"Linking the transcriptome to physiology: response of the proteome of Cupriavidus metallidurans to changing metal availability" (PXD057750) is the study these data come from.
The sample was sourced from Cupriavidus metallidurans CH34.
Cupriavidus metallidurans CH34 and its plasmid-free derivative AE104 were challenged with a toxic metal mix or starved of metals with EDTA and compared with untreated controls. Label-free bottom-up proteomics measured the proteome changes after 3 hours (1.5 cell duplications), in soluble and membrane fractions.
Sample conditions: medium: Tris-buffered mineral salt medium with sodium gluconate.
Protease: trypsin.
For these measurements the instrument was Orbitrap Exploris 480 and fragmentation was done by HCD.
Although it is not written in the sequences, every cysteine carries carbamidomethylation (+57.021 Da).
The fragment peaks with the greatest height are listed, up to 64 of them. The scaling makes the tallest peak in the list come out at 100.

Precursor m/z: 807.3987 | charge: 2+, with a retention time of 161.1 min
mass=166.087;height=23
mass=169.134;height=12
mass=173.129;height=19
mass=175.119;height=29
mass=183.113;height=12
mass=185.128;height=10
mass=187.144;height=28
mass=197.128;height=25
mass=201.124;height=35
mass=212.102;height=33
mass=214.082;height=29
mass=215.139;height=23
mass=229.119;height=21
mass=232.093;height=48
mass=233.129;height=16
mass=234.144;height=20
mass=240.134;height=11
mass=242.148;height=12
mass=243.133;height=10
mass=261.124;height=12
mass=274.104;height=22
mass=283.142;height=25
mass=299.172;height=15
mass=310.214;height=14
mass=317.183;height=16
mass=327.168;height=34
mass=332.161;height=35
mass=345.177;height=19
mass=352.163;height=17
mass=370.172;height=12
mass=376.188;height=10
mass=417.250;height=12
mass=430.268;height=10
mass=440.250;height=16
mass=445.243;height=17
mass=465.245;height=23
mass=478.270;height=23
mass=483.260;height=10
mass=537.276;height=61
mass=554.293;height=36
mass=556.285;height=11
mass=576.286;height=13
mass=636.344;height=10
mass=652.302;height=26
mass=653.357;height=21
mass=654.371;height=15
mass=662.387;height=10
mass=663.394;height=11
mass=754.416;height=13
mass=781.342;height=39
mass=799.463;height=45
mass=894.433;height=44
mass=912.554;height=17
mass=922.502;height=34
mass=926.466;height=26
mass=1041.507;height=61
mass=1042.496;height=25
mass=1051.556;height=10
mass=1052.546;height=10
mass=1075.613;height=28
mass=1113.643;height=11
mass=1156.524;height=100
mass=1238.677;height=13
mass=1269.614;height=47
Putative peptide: SGSLLDFIEDFTNR, good, 90%
Monoisotopic mass: 1612.7733 Da | Error: +5.9 ppm | Cleavages seen: 9 of 13 | From protein: NADH-quinone oxidoreductase subunit D (nuoD, Q1LPW0) | Residues: 189-202 | Protein's organism: Cupriavidus metallidurans | Observed mass: 1612.783 Da
Annotated peaks: 175.12 -> y1, 214.08 -> b3-H2O, 232.09 -> b3, 317.18 -> a4, 327.17 -> b4-H2O, 345.18 -> b4, 376.19 -> int(LDF), 440.25 -> b5-H2O, 537.28 -> y4, 652.30 -> y5, 781.34 -> y6, 894.43 -> y7, 1041.51 -> y8, 1156.52 -> y9, 1269.61 -> y10
Probable second peptide in the scan: NPASLAVTGDLLTIEPYAIMLSK/3 at m/z 806.44, with 212.10 -> b2, 234.14 -> y2, 283.14 -> b3, 370.17 -> b4, 478.27 -> y4, 554.29 -> b6, 653.36 -> b7, 662.39 -> y6, 922.50 -> y8